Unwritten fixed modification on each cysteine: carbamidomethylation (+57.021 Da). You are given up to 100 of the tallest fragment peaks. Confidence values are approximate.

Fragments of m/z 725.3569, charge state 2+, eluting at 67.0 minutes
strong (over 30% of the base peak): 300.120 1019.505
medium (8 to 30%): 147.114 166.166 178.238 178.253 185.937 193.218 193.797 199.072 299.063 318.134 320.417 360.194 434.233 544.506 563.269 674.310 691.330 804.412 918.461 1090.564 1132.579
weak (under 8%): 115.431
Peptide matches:
#1 ESTITNLQEATDK (99%)
Modifications: none; Precursor error: -0.2 ppm; Explained intensity: 63%; Organism: Caenorhabditis elegans; Precursor neutral mass: 1448.699 Da; Residues whose order the peaks leave open: E1-T3, A10-D12
Interpreted peaks: 147.11 [y1+], 199.07 [b2-H2O+], 300.12 [b3-H2O+], 318.13 [b3+], 434.23 [y4+], 563.27 [y5+], 674.31 [y6-NH3+], 691.33 [y6+], 804.41 [y7+], 918.46 [y8+], 1019.51 [y9+], 1132.58 [y10+]

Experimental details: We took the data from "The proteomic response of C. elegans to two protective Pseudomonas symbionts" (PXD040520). organism=Caenorhabditis elegans. The protease here was trypsin. Tandem mass spectra were obtained on Orbitrap Fusion Lumos by means of HCD fragmentation.